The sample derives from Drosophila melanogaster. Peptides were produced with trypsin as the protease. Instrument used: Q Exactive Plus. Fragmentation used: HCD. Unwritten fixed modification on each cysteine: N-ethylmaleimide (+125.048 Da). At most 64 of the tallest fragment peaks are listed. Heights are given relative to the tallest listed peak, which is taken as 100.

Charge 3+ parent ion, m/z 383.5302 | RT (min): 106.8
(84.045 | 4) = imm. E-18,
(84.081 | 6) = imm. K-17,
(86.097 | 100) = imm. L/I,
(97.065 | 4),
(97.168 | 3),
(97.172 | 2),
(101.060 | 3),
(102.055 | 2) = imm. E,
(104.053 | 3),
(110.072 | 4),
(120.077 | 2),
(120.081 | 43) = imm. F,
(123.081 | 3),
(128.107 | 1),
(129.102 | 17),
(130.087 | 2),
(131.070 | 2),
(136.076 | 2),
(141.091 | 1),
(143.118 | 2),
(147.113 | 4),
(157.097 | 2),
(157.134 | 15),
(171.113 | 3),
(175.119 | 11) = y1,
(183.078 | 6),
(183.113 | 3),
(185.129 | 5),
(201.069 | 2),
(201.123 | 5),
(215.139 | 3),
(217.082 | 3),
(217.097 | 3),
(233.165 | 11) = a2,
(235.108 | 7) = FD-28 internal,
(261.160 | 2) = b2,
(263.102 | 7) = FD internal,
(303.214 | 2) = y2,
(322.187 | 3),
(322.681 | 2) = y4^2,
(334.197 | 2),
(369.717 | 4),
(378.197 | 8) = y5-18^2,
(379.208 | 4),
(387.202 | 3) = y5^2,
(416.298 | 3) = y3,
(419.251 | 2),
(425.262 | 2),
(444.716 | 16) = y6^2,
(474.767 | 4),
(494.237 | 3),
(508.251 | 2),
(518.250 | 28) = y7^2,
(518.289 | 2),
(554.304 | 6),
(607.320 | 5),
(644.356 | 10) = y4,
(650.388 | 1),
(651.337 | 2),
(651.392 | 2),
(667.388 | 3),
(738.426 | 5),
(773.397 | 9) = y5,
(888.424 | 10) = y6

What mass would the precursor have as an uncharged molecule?
Take the m/z, subtract 1.00728, multiply what remains by 3, and you get 1147.569 Da.

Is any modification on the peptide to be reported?
Negative.

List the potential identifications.
#1 IFDECLKR [very high]
Likely interfering peptide: ALEVAIEHIR (3+), giving 185.129 is b2, 425.262 is y3, 554.304 is y4, 667.388 is y5, 738.426 is y6